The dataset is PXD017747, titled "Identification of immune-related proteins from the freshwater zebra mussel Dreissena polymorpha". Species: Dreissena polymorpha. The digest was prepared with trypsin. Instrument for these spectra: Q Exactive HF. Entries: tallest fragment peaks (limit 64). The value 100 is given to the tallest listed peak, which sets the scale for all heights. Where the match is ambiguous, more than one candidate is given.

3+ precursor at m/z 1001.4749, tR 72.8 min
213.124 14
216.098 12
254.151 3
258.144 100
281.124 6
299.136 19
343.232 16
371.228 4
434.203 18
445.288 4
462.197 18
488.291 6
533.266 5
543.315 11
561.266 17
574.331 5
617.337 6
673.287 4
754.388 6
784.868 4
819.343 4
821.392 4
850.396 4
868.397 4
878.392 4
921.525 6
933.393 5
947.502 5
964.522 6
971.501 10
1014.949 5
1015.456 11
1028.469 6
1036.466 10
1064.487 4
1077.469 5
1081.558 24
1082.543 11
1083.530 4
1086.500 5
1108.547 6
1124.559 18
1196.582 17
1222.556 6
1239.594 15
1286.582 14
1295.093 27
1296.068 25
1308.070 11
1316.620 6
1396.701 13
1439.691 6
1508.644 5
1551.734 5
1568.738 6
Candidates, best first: {"SGLIPSNYVEENMETVDC(cam)PLHEAAK(carb)R": "tentative"}
Assigned peaks: 488.291: y4; 617.337: y5; 754.388: y6; 964.522: y8; 1124.559: y9; 1239.594: y10; 1439.691: y12; 1568.738: y13; 784.868: y13++; 850.396: y14++; 1036.466: y17++; 258.144: b3; 371.228: b4; 947.502: y8-NH3; 1222.556: y10-NH3; 1551.734: y13-NH3; 1077.469: y18-NH3++; 1308.070: y22-NH3++; 1286.582: b12-NH3; 343.232: a4; 281.124: int. PSN-H2O; 299.136: int. PSN; 462.197: int. PSNY; 561.266: int. PSNYV